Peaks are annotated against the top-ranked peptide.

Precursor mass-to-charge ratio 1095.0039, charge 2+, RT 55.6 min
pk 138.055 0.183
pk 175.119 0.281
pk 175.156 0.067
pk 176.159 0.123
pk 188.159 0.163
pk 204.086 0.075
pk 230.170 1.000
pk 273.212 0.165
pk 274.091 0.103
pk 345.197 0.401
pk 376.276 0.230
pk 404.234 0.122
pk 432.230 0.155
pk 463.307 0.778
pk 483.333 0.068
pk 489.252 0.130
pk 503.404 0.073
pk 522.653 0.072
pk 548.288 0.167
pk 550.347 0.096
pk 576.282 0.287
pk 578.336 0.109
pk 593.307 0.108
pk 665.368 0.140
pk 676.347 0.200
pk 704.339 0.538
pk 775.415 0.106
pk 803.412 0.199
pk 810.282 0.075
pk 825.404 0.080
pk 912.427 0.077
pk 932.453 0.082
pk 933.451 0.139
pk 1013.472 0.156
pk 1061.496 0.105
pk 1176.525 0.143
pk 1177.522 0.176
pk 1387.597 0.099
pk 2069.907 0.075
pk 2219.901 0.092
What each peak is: y1 +K[TMT6plex] = 376.276 | y2 +S = 463.307 | y3 +D = 578.336 | y4 +S = 665.368 | y5 +C[Carbamidomethyl] = 825.404 | y6 +S = 912.427 | y7 +T = 1013.472 | b1 +[TMT6plex]-D = 345.197 | b2 +S = 432.230 | b3 +G = 489.252 | b4 +S = 576.282 | b5 +Q = 704.339 | b6 +V = 803.412 | b7 +E = 932.453 | b8 +E = 1061.496 | b9 +D = 1176.525 | a2 = 404.234 | a4 = 548.288 | a5 = 676.347 | a6 = 775.415 | whole tag = 230.170 | b9 M+1 = 1177.522
Candidate peptides: {"[TMT6plex]-DSGSQVEEDTSC[Carbamidomethyl]SDSK[TMT6plex]": "99%"}
Modified residues: a TMT 6/10/11-plex tag on the N-terminus, carbamidomethylation on C12 and a TMT 6/10/11-plex tag on K16
Mass error: +4.1 ppm
Bonds covered: 15 of 15
Organism: Homo sapiens
Measured neutral mass: 2187.993 Da

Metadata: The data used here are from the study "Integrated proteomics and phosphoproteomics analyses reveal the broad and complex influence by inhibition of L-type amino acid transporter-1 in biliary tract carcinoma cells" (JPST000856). The sample originates from Homo sapiens. Sample conditions: strain: KKU-100; material: biliary tract cancer cells; extract: whole proteome. The proteins had been digested by trypsin. Spectrometer: Q Exactive.